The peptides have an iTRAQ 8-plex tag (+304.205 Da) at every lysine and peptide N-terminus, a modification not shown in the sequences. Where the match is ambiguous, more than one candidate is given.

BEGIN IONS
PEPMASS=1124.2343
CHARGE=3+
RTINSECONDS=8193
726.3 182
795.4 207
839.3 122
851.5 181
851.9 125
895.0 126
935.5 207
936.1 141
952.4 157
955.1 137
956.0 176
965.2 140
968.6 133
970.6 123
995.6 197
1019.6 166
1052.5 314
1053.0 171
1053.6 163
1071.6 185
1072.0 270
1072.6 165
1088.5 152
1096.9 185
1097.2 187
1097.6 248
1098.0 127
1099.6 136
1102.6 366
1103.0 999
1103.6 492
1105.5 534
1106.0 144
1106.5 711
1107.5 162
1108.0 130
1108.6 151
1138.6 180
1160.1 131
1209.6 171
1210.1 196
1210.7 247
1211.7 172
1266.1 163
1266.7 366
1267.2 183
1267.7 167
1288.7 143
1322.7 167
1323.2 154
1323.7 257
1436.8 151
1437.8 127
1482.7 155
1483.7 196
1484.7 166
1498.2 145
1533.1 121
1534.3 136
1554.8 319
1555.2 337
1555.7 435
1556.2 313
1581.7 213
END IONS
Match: VLYDAEISQIHQSVTDTNVILSM[Oxidation]DN[Deamidated]SR isolated at M+1
Confidence in the match: 0.90
PTMs: oxidation on M23 and deamidation on N25
Monoisotopic mass: 3368.6713 Da
Bond coverage: 16 of 26
From protein: Keratin, type II cytoskeletal 2 epidermal (KRT2, P35908)
Protein positions: 315-341
Residues the ladder does not order: L2-D4, A5-E6, I7-S8, H11-Q12, T15-D16, S22-N25, S26-R27
Peak assignments: 726.3 y6, 839.3 y7, 952.4 y8, 1266.7 y11, 1482.7 y13, 1581.7 y14, 1088.5 y19++, 1483.7 y26++, 795.4 b4, 995.6 b6, 1323.7 b9, 1436.8 b10, 851.5 b12++, 895.0 b13++, 1052.5 b16++, 1103.0 b17++, 1160.1 b18++, 1210.1 b19++, 1266.1 b20++, 1322.7 b21++, 1555.2 b25++, 935.5 y8-NH3 or b14-H2O++, 1437.8 b10 M+1

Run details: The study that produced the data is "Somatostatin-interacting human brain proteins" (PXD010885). Sample: Homo sapiens. Conditions of this sample: material: brain frontal lobe extract; clinical group: non-dementia postmortem; extract: streptavidin affinity capture eluate with biotinylated somatostatin peptide baits; mixed baits: SST28, SST14, SST14Δ7–10 control. Protease: trypsin. Mass spectrometer Orbitrap Fusion ETD, fragmentation CID. The fragment scans are low resolution (about ±0.5 m/z).